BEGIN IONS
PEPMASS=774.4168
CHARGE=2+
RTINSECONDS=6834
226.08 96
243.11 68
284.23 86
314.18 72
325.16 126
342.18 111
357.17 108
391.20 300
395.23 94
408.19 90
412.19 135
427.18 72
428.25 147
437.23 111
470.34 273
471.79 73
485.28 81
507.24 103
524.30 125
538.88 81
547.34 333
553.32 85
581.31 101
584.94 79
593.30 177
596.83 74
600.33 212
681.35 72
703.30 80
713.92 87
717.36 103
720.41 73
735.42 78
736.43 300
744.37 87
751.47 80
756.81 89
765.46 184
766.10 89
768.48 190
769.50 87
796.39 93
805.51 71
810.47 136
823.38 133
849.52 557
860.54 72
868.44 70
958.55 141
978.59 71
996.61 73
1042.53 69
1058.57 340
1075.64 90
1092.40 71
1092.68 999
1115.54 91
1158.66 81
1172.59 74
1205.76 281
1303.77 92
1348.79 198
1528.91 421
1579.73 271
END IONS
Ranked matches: {"NLYVTFPIPDLQK": 0.60, "another sequence or form": 0.40}
Peak annotations:
1058.57 → y9
391.20 → b3
600.33 → y5
810.47 → y7
485.28 → y4-H2O

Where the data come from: The sample is from Homo sapiens. Sample conditions: material: esophageal biopsy. enzyme=trypsin. The instrument in this experiment was timsTOF Pro 2.